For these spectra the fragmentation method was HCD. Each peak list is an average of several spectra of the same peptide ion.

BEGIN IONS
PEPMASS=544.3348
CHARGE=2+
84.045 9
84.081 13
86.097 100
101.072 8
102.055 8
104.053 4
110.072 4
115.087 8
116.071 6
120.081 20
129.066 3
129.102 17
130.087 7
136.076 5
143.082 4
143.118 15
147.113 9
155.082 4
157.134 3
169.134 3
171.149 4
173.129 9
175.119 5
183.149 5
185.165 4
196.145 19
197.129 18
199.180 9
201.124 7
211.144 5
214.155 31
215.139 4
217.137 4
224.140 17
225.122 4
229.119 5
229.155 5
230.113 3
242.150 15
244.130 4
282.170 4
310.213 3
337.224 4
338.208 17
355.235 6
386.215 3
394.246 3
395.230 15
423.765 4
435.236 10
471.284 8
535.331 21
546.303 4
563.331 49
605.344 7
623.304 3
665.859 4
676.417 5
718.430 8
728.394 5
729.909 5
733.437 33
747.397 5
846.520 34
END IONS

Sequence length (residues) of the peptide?
9 residues.

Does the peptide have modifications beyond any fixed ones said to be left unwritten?
No reportable modification.

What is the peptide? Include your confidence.
* QLLGLPYRK (confident, 99%)

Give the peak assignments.
- 84.045: immonium Q-NH3
- 84.081: immonium K-NH3
- 86.097: immonium L/I
- 101.072: a1
- 129.102: y1-H2O
- 130.087: y1-NH3
- 136.076: immonium Y
- 147.113: y1
- 183.149: int(LP-CO)
- 211.144: int(LP)
- 214.155: a2
- 224.140: b2-H2O
- 225.122: b2-NH3
- 242.150: b2
- 282.170: y4²⁺
- 337.224: b3-H2O
- 338.208: b3-NH3
- 355.235: b3
- 394.246: b4-H2O
- 395.230: b4-NH3
- 423.765: y7²⁺
- 471.284: b8²⁺
- 535.331: parent-H2O²⁺
- 546.303: y4-NH3
- 563.331: y4
- 676.417: y5
- 733.437: y6
- 846.520: y7

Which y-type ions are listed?
y1, y4, y5, y6 and y7.

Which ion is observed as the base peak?
mz=86.097; ion=immonium L/I; description=the immonium ion of leucine or isoleucine